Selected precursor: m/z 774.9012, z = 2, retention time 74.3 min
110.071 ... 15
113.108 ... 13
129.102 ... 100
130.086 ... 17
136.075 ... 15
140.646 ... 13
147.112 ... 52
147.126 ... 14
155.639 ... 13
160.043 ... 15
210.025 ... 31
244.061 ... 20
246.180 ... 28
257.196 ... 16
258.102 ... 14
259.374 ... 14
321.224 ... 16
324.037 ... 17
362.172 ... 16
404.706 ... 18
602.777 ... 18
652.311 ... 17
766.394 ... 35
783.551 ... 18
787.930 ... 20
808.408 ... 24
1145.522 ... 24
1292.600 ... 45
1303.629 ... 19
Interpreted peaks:
y1: 147.11
y2: 246.18
y6: 766.39
y9: 1145.52
y10: 1292.60
b2: 257.20
b9++: 602.78
b10++: 652.31
y1-H2O: 129.10
y1-NH3: 130.09
imm Y: 136.08
Candidates, best first:
1) KKFEYSYEEVVK [99%]
Elemental formula: C73H109N15O22 | Precursor mass error: +0.4 ppm | Share of listed intensity explained: 54% | Cleavages seen: 6 of 11 | Stretches of unproven order: E4-S6, Y7-E9

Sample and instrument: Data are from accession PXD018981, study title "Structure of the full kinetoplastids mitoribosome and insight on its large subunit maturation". The study's record names Leishmania tarentolae and Trypanosoma cruzi cruzi. Digest: trypsin. Spectra were acquired on Q Exactive.